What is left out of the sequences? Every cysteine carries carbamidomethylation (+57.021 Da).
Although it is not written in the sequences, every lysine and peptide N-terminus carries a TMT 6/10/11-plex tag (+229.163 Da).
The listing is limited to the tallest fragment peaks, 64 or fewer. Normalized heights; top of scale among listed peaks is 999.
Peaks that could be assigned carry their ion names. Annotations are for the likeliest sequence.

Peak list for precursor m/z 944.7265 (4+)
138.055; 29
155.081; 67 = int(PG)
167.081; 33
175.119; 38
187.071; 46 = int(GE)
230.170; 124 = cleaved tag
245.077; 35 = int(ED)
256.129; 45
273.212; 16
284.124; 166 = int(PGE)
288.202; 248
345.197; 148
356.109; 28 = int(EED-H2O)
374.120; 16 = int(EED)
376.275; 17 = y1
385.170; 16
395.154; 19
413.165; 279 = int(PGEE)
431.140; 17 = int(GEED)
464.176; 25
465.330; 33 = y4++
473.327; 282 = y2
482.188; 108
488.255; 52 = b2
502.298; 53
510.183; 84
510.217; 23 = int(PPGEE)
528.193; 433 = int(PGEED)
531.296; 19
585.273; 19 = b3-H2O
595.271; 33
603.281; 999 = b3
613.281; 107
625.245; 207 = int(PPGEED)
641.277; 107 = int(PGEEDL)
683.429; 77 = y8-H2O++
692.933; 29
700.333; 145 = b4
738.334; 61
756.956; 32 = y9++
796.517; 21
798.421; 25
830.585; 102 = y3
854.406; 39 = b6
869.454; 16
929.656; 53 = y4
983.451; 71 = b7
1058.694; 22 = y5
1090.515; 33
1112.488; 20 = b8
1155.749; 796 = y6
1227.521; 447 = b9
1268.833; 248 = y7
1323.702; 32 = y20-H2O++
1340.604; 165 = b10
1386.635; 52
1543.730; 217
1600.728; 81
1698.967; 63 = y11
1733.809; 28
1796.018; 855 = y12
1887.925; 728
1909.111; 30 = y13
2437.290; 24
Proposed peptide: EEDPPGEEDLPGEEDLPGEEDLPEVKPK [firm]
Modified residues: only the fixed ones
Calculated mass: 3774.8820 Da
Precursor error: -1.3 ppm
Share of listed intensity explained: 72%
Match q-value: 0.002
Protein match: Carbonic anhydrase 9 (CA9, Q16790)
Residues: 74-101

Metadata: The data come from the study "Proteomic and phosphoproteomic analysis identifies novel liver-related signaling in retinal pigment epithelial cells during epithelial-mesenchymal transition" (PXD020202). Organism: Homo sapiens. Experimental condition: strain: hiPSC-derived retinal pigment epithelium (from IMR-90 fibroblast iPSCs); material: cells. Peptides were generated by digestion with trypsin. MS/MS acquired on Q Exactive. Fragment m/z values are singly charged equivalents where a charge could be assigned, and as recorded otherwise.